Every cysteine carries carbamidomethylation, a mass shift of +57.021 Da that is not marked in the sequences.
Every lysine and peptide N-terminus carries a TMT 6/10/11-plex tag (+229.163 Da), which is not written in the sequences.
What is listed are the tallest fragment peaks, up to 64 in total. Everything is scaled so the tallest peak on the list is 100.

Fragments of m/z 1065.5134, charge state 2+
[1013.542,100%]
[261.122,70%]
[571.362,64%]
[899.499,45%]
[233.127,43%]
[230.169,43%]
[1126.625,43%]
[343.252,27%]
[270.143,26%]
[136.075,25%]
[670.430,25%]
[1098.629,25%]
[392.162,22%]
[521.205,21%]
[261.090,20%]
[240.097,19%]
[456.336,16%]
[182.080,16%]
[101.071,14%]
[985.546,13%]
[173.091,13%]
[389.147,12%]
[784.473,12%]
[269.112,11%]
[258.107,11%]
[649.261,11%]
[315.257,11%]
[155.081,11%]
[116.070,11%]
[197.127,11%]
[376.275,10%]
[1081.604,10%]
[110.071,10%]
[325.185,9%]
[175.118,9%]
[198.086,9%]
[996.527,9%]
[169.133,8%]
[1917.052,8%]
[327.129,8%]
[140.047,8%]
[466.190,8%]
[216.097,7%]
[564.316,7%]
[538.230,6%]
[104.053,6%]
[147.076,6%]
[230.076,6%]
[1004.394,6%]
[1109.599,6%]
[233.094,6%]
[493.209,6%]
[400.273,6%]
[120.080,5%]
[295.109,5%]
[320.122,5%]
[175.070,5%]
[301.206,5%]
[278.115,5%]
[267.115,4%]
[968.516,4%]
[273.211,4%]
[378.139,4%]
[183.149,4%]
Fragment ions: 101.07 (imm Q), 104.05 (imm M), 136.08 (imm Y), 147.08 (internal SS-CO), 175.07 (internal SS), 182.08 (y1), 198.09 (internal QS-H2O), 216.10 (internal QS), 230.08 (internal ND), 230.17 (whole tag), 233.09 (internal ME-CO), 233.13 (internal PY-CO), 240.10 (internal EQ-H2O), 258.11 (internal EQ), 261.09 (internal ME), 261.12 (internal PY), 267.12 (internal YM-CO), 269.11 (y2), 295.11 (internal YM), 315.26 (a1), 325.19 (internal NIP), 343.25 (b1), 389.15 (internal MEQ), 392.16 (internal PYM), 456.34 (b2), 466.19 (y4-H2O), 521.21 (internal PYME), 571.36 (b3), 649.26 (internal PYMEQ), 670.43 (b4), 784.47 (b5), 899.50 (b6), 985.55 (a7), 1004.39 (y8), 1013.54 (b7), 1098.63 (a8), 1109.60 (b8-NH3), 1126.63 (b8)
Peptide: ILDVNDNIPYMEQSSY - near certain, 99%
Molecular formula: C91[13C]4H145N20[15N]O32S
Calculated monoisotopic mass: 2129.0190 Da
Precursor mass error: -3.2 ppm
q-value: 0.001
Protein's organism: Homo sapiens
Observed mass: 2129.012 Da
Peptide ends: one end was not made by the enzyme

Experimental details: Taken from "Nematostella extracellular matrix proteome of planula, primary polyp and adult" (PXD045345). The sample comes from Nematostella vectensis. Conditions of this sample: material: decellularized mesoglea (extracellular matrix). The digesting enzyme was trypsin. Source instrument: Q Exactive.